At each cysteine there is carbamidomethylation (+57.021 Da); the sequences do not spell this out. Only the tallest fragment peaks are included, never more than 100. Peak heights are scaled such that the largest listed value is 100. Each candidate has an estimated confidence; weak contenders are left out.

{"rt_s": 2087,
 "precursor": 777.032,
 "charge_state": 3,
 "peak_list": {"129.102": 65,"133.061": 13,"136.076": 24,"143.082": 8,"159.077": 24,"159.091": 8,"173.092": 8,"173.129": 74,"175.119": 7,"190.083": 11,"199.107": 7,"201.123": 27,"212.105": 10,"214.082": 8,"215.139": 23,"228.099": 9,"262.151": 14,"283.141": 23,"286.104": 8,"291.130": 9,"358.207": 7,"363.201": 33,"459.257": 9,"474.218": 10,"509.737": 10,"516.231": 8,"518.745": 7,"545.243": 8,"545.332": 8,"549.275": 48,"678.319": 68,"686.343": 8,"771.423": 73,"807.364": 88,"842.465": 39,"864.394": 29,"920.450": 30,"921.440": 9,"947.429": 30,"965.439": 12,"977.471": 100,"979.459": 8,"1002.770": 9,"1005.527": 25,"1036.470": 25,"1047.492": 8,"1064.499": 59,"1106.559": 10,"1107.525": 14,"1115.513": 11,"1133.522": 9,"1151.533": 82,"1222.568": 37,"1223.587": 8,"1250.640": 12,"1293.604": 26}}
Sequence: KASATCSSATAAASSGLEEWTSR, 0.99
Modified residues: only the fixed ones; Share of listed intensity explained: 60%; Backbone bonds with an ion: 16 of 22; Source protein: OTU domain-containing protein 5 (OTUD5, Q96G74); Organism: Homo sapiens
Annotated peaks: 143.082 -> internal AA, 159.077 -> internal AS, 159.091 -> immonium W, 173.092 -> internal AT, 175.119 -> y1, 262.151 -> y2, 358.207 -> b4, 363.201 -> y3, 459.257 -> b5, 474.218 -> b10-H2O^2, 509.737 -> b11-H2O^2, 518.745 -> b11^2, 549.275 -> y4, 678.319 -> y5, 807.364 -> y6, 864.394 -> b9, 920.450 -> y7, 947.429 -> b10-H2O, 965.439 -> b10, 977.471 -> y8, 1036.470 -> b11, 1047.492 -> y9-NH3, 1064.499 -> y9, 1107.525 -> b12, 1133.522 -> y10-H2O, 1151.533 -> y10, 1222.568 -> y11, 1293.604 -> y12

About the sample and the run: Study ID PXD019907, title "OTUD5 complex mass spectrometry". Organism(s): Homo sapiens. The sample: strain: Hep3B; material: nuclear extract; genotype: stable Flag-OTUD5 overexpression; treatment: bait: Flag-OTUD5; medium: DMEM with 10% FBS; extract: anti-Flag M2 immunoprecipitation. Peptides were generated by digestion with trypsin. Instrument: Q Exactive HF; fragmentation: HCD.